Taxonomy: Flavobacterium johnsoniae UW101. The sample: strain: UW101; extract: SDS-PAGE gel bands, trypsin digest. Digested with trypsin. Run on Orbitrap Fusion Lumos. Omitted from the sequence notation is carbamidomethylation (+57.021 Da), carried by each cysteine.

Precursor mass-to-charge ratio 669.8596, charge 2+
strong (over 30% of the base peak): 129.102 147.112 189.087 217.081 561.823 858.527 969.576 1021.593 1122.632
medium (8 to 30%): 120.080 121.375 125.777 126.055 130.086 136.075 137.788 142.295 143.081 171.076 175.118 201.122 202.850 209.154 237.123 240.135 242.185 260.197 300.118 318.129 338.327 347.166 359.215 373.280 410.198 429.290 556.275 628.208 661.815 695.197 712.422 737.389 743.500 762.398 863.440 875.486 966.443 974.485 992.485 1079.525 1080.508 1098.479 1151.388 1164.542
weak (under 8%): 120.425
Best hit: SETYDEKLILK (99%)
Chemical formula: C60H99N13O21
Cleavages seen: 7 of 10
From protein: Uncharacterized protein (Fjoh_2866, A5FFY9)
Location: 49-59
Protein's organism: Flavobacterium johnsoniae
Explained peaks: 129.102 y1-H2O, 130.086 y1-NH3, 136.075 immonium Y, 147.112 y1, 189.087 a2, 217.081 b2, 242.185 y2-H2O, 260.197 y2, 300.118 b3-H2O, 318.129 b3, 373.280 y3, 561.823 y9(2+), 743.500 y6, 858.527 y7, 966.443 b8, 1021.593 y8, 1079.525 b9, 1122.632 y9